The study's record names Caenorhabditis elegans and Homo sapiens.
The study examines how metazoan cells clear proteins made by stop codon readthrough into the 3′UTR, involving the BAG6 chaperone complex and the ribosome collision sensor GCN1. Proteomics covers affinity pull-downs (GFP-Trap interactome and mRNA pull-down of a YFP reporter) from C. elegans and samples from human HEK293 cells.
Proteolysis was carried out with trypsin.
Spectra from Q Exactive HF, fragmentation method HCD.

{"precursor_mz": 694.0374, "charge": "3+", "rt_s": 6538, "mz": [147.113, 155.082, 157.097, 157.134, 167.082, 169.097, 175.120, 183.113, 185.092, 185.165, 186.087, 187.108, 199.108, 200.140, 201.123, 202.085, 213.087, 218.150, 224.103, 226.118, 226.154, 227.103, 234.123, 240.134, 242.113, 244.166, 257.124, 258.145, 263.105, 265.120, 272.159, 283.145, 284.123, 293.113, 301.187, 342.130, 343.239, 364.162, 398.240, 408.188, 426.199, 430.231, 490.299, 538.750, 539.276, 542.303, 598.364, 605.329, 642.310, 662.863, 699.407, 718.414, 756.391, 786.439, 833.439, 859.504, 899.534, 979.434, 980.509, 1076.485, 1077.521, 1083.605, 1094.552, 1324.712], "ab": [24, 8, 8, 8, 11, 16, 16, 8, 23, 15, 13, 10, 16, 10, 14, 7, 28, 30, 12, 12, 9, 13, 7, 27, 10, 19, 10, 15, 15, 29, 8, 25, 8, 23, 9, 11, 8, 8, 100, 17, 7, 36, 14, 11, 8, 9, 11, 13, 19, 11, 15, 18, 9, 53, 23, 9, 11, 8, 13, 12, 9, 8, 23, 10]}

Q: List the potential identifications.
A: VSAIANAEPSGPSISTSIPGPK, almost certain

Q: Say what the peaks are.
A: y4 = 398.240 | y8 = 786.439 | b3-H2O = 240.134 | y1 = 147.113 | int PS = 185.092 | b12 = 1094.552 | y2 = 244.166 | int EP-CO = 199.108 | b2-H2O = 169.097 | b3 = 258.145 | y7 = 699.407 | int SI = 201.123 | y13-H2O^2+ = 605.329 | int EP = 227.103 | int AN = 186.087 | int PSG-H2O = 224.103 | y9 = 899.534 | y6 = 598.364 | int PS-H2O = 167.082 | y14^2+ = 662.863 | b2 = 187.108 | y14 = 1324.712 | int ANA = 257.124 | int PSG = 242.113 | b12-NH3 = 1077.521 | y3 = 301.187 | b8 = 756.391 | y2-H2O = 226.154 | y11^2+ = 542.303 | b6-NH3 = 539.276 | int PS-CO = 157.097 | int GP = 155.082 | int SI-H2O = 183.113 | int SAI = 272.159 | y11 = 1083.605 | int PSGPS = 426.199

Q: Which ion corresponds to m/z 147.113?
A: Ion y1 is the peak at m/z 147.113: the last residue (K), charge 1+.

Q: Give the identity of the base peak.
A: The peak at m/z 398.240 is y4: the last 4 residues (PGPK), charge 1+.